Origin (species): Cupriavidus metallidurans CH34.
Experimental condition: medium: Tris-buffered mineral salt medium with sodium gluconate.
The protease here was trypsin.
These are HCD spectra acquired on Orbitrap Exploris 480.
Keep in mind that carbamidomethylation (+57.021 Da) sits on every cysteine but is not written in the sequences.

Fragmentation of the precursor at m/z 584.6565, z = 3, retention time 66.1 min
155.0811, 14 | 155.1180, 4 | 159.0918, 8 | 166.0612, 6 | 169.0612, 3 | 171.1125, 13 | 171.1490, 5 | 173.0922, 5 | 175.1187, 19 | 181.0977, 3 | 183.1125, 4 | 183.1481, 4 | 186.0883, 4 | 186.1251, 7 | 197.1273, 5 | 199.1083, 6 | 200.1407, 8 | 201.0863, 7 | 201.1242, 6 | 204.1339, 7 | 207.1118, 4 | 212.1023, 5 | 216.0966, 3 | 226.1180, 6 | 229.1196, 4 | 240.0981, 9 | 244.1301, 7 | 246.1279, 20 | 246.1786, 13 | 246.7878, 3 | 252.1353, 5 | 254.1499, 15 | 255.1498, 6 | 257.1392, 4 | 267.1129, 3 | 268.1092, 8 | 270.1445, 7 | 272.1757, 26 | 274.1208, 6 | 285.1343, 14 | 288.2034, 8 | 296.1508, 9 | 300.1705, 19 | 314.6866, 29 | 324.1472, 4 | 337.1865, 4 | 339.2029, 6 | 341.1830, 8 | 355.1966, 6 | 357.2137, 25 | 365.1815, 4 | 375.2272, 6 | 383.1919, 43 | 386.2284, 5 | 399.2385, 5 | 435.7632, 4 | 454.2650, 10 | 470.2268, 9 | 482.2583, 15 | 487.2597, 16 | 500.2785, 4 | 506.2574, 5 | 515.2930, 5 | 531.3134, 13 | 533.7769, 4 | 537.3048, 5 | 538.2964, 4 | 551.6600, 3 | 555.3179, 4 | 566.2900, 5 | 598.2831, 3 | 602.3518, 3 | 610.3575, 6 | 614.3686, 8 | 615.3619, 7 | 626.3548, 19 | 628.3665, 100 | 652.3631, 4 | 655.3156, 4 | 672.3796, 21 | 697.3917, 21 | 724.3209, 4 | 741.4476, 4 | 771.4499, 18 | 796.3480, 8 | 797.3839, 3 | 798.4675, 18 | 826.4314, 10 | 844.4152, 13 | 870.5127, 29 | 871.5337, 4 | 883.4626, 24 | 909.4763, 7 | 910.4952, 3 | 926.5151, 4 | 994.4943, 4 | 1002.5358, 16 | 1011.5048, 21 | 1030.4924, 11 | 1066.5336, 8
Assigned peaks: 246.1786: y2 +VK | 375.2272: y3 +E | 531.3134: y5 +GV | 628.3665: y6 +P | 314.6866: y6^2+ | 741.4476: y7 +L | 798.4675: y8 +G | 926.5151: y9 +Q | 244.1301: b2 +KD | 357.2137: b3 +I | 454.2650: b4 +P | 555.3179: b5 +T | 626.3548: b6 +A | 697.3917: b7 +A | 826.4314: b8 +E | 1011.5048: b10 +QG | 506.2574: b10^2+ | 610.3575: y6-H2O | 226.1180: b2-H2O | 339.2029: b3-H2O | 537.3048: b5-H2O | 538.2964: b5-NH3 | 994.4943: b10-NH3 | 252.1353: internal PTA-H2O | 254.1499: internal PGV | 270.1445: internal PTA | 341.1830: internal PTAA | 383.1919: internal PGVE | 470.2268: internal PTAAE | 482.2583: internal PGVEV | 598.2831: internal PTAAEQ
Top candidate: KDIPTAAEQGLPGVEVK, high
Molecular formula: C77H130N20O26
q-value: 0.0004
From protein: Extra-cytoplasmic Solute Receptor (bug, Q1LS60)
Protein positions: 235-251
Organism: Cupriavidus metallidurans
Measured neutral mass: 1750.948 Da
Stretches of unproven order: K1-D2, G13-V14, V16-K17